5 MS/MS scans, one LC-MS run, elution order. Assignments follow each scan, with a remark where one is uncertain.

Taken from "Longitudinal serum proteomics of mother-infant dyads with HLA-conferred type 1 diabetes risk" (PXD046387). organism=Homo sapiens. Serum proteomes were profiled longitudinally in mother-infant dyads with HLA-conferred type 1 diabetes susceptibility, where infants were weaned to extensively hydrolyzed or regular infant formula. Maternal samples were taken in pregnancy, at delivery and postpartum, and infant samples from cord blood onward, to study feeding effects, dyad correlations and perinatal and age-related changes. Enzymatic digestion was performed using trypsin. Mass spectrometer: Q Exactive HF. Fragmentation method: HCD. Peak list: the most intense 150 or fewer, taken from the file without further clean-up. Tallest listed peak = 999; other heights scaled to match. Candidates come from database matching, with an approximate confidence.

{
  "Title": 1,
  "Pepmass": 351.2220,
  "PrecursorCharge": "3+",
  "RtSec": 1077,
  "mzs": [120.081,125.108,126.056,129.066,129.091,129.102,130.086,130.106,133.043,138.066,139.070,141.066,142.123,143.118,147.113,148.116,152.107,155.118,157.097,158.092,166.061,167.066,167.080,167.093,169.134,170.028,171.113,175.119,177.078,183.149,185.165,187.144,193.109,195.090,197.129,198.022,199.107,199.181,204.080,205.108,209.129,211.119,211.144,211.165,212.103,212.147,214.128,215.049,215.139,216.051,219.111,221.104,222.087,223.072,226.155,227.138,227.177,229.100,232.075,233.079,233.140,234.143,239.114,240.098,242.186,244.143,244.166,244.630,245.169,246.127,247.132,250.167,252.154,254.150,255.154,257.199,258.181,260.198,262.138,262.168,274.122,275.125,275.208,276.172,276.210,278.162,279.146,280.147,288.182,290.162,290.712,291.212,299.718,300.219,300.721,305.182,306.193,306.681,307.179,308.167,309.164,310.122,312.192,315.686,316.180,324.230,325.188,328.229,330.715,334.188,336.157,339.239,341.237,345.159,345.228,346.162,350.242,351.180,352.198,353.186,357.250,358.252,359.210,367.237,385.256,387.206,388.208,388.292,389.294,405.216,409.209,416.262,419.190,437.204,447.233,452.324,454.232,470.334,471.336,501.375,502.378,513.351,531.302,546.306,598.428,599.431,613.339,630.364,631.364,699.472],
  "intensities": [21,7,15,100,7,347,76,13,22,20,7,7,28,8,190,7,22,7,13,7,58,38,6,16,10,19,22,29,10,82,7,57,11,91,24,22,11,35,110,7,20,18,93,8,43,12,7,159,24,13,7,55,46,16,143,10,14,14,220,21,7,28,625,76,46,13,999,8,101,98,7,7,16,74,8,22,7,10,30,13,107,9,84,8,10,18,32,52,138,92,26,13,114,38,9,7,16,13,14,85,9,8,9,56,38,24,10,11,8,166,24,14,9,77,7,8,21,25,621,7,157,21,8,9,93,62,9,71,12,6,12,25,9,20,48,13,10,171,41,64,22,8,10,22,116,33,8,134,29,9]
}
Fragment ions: y1 +K (147.113), y2 +K (275.208), y3 +I (388.292), y4 +L (501.375), y5 +P (598.428), y5++ (299.718), y6 +T (699.472), b2 +(pyro)-EQ (240.098), b3 +L (353.186), b4 +T (454.232), y1-H2O (129.102), y1-NH3 (130.086), y2-H2O (257.199), y2-NH3 (258.181), y6-H2O++ (341.237), b2-H2O (222.087), b2-NH3 (223.072), b3-NH3 (336.157), b4-NH3 (437.204), a2 (212.103), a3 (325.188), y1-H2O isotope (130.106), y1 isotope (148.116), y2 isotope (276.210), y5++ isotope (300.219), y5++ 2nd isotope (300.721), y3 isotope (389.294), y4 isotope (502.378), y5 isotope (599.431)
Interpretation: (pyro)-EQLTPLIKK
ID confidence: less likely, 35%

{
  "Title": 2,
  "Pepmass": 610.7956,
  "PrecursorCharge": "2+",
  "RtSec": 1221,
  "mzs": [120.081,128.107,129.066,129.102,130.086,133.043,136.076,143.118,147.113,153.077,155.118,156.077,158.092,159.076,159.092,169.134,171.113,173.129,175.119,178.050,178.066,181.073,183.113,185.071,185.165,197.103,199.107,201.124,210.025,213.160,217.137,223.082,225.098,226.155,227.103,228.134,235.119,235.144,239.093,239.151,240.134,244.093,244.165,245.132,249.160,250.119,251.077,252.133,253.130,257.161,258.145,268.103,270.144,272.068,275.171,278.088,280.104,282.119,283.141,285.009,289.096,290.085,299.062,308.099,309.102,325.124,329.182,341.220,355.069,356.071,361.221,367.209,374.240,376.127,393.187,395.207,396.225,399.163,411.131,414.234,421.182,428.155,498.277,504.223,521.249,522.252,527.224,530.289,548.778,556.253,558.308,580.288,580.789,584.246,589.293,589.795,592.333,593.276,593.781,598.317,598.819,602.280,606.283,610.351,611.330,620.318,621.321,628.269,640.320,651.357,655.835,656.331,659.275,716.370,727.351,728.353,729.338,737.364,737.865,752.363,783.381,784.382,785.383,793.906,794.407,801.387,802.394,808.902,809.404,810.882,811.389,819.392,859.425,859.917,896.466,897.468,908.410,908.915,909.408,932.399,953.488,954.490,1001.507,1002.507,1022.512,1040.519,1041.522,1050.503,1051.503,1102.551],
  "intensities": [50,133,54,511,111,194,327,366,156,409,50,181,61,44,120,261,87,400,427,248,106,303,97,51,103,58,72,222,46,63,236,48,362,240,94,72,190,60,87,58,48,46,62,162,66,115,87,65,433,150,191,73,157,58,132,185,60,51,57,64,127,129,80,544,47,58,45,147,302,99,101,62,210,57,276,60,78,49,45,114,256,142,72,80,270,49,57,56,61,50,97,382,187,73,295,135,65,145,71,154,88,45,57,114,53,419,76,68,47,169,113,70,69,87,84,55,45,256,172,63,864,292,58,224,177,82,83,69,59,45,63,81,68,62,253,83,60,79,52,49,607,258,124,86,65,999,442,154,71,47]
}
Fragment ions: y1 +R (175.119), y3 +SV (361.221), y4 +C(cam) (521.249), y5 +V (620.318), y6 +Y (783.381), y7 +L (896.466), y8 +G (953.488), y9 +S (1040.519), b1 +(carb)-H (181.073), b2 +S (268.103), b3 +G (325.124), y1-NH3 (158.092), y2-NH3 (257.161), y4-NH3 (504.223), y9-H2O (1022.512), a1 (153.077), precursor-NH3++ (602.280), int(SGL-H2O) (240.134), int(SGL) (258.145), imm. C(cam) (133.043), imm. Y (136.076), y4 isotope (522.252), y5 isotope (621.321), y6 isotope (784.382), y6 2nd isotope (785.383), y7 isotope (897.468), y8 isotope (954.490), y9 isotope (1041.522)
Interpretation: (carb)-HSGLYVC(cam)SVR
ID confidence: highly likely, 90%

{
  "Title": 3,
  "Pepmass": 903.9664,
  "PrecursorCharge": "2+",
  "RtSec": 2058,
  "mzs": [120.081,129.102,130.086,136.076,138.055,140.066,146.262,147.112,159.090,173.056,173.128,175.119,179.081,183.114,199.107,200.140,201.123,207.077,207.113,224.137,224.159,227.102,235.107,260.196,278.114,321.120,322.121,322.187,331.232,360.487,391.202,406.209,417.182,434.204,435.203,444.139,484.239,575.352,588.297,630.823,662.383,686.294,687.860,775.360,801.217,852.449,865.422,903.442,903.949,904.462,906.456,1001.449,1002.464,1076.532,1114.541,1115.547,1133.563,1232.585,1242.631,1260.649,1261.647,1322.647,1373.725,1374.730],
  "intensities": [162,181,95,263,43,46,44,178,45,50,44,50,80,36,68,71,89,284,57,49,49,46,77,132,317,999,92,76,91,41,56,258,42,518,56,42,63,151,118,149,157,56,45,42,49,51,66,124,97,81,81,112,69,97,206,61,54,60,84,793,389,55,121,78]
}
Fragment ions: y1 +K (147.112), y2 +L (260.196), y3 +A (331.232), y5 +PF (575.352), y6 +S (662.383), y8 +ED (906.456), y11 +PEK (1260.649), y11++ (630.823), y12 +L (1373.725), b1 +(carb)-Y (207.077), b2 +N (321.120), b3 +I (434.204), b10 (1232.585), y1-H2O (129.102), y1-NH3 (130.086), y11-H2O (1242.631), b3-NH3 (417.182), a1 (179.081), a3 (406.209), int(PE-CO) (199.107), int(PE) (227.102), int(PEKE) (484.239), int(PEKEDS) (686.294), imm. F (120.081), imm. Y (136.076), b2 isotope (322.121), b3 isotope (435.203), y11 isotope (1261.647), y12 isotope (1374.730)
Interpretation: (carb)-YNILPEKEDSPFALK
ID confidence: highly likely, 90%

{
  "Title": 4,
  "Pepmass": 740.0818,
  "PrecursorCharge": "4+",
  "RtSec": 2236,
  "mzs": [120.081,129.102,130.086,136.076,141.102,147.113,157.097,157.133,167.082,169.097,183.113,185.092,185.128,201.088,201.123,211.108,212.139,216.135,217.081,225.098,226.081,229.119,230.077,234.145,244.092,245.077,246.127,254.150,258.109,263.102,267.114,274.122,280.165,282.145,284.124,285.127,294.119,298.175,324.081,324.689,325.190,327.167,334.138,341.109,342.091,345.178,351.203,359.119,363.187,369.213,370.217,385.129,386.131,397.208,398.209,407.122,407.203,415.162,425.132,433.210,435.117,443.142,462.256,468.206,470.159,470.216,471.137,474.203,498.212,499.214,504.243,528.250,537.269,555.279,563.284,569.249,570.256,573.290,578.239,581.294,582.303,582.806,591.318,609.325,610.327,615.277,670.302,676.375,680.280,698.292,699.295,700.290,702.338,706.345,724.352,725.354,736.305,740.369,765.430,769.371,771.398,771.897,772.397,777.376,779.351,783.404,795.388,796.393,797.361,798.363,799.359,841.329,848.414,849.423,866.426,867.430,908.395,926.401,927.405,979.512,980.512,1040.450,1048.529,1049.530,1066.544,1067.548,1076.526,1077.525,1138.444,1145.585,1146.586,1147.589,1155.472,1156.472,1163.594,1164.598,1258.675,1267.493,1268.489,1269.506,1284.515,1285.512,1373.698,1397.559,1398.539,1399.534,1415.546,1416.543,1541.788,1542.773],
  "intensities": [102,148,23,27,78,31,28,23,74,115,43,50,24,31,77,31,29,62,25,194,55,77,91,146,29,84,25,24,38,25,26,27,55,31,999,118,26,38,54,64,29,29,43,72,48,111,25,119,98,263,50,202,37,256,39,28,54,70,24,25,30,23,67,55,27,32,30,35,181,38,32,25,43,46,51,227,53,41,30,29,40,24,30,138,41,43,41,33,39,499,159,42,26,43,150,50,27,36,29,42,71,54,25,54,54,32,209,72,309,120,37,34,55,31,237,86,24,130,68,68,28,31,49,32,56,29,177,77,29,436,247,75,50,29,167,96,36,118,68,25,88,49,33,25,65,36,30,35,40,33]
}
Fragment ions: -
Interpretation: no confident match

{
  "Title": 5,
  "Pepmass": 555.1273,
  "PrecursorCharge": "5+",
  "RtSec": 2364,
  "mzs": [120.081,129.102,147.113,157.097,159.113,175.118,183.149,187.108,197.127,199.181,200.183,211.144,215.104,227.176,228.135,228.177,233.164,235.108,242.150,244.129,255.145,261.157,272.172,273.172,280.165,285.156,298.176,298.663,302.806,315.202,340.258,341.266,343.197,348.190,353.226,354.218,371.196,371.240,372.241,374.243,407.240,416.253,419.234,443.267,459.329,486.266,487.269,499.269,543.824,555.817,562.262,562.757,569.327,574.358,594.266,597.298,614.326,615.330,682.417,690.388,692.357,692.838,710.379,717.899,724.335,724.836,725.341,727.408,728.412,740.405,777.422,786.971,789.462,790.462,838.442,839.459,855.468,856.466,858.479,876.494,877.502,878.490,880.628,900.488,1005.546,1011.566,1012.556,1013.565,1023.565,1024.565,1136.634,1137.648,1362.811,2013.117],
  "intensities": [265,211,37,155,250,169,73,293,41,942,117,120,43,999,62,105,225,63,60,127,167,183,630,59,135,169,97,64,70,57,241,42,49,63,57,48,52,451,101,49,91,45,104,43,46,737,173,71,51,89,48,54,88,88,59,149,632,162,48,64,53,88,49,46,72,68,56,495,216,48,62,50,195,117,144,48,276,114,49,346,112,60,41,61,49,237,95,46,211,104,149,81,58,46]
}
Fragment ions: y1 +R (175.118), y2 +P (272.172), y3 +V (371.240), y4 +D (486.266), y5 +Q (614.326), y6 +L (727.408), y7 +Q (855.468), y9 +GV (1011.566), b2 +LL (227.176), b3 +L (340.258), b5 +FS (574.358), b13 (1362.811), b15++ +PL (786.971), y2-NH3 (255.145), y3-H2O (353.226), y3-NH3 (354.218), y5-NH3 (597.298), y5-H2O++ (298.663), y6-NH3 (710.379), y7-NH3 (838.442), y7-H2O++ (419.234), a2 (199.181), int(GV-CO) (129.102), int(GV) (157.097), int(SV-CO) (159.113), int(PL-CO) (183.149), int(SV) (187.108), int(VP) (197.127), int(PL) (211.144), int(DV) (215.104), int(VQ) (228.135), int(LF-CO) (233.164), int(FS) (235.108), int(QL) (242.150), int(SVG) (244.129), int(LF) (261.157), int(PLS-H2O) (280.165), int(GVQ) (285.156), int(PLS) (298.176), int(SVGV) (343.197), int(LFS) (348.190), int(LLF) (374.243), int(VHLG) (407.240), imm. F (120.081), a2 isotope (200.183), b2 isotope (228.177), y2 isotope (273.172), y3 isotope (372.241), y4 isotope (487.269), y5 isotope (615.330), y6 isotope (728.412), y7 isotope (856.466)
Interpretation: LLLFSPSVVHLGVPLSVGVQLQDVPR as its M+2 isotope
ID confidence: almost certain, 99%